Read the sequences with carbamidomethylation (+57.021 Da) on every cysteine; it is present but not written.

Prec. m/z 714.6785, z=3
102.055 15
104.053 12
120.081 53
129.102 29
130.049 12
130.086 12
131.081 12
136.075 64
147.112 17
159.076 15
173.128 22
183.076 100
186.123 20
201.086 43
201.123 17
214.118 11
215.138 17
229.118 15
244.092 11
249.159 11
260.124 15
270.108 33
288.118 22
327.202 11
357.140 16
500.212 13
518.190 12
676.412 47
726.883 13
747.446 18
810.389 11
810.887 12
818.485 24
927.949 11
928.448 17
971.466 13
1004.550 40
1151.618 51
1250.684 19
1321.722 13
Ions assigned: 147.112: y1 | 676.412: y5 | 747.446: y6 | 818.485: y7 | 1004.550: y9 | 1151.618: y10 | 1250.684: y11 | 1321.722: y12 | 726.883: y13++ | 927.949: y17++ | 971.466: y18++ | 130.049: b1 | 201.086: b2 | 288.118: b3 | 129.102: y1-H2O | 130.086: y1-NH3 | 183.076: b2-H2O | 270.108: b3-H2O | 357.140: b4-H2O | 102.055: a1 | 260.124: a3 | 131.081: internal AS-CO | 159.076: internal AS | 104.053: imm M | 120.081: imm F | 136.075: imm Y | 928.448: y17++ M+1
Best candidate: [+42.0106]-SASSDAEMAVFGEAAPYLRK, probability 99%
Elemental formula: C93H144N24O32S | Error: +1.7 ppm | Explained intensity: 80%

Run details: The sample comes from Homo sapiens. Sample details: method: strong cation exchange fractionation; extract: strong cation exchange peptide fraction; fraction: SCX fraction 4. Peptides were produced with trypsin as the protease. Fragmented using HCD.